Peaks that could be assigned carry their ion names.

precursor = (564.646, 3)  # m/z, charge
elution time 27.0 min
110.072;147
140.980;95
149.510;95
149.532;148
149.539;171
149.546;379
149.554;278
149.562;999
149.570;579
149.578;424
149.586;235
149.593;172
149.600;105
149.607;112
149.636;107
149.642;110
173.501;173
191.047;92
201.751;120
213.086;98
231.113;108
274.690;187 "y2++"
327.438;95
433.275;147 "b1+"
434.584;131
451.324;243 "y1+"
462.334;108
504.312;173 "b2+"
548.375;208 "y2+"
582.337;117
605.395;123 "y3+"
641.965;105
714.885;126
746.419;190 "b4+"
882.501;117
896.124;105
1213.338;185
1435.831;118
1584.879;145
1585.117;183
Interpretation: [TMTpro]-QAQNPDEGPK[TMTpro] (99%)
Modifications: a TMTpro tag on the N-terminus and a TMTpro tag on K10 | Chemical formula: C60[13C]14H120N16[15N]4O24 | Share of listed intensity explained: 17% | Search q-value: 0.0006 | Protein match: Adaptin ear-binding coat-associated protein 2 (Necap2, Q9D1J1) | Residues: 138-147 | Taxon: Mus musculus

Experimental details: The origin of the sample is Mus musculus. Proteins were proteolysed with trypsin. Instrument: Orbitrap Fusion, HCD.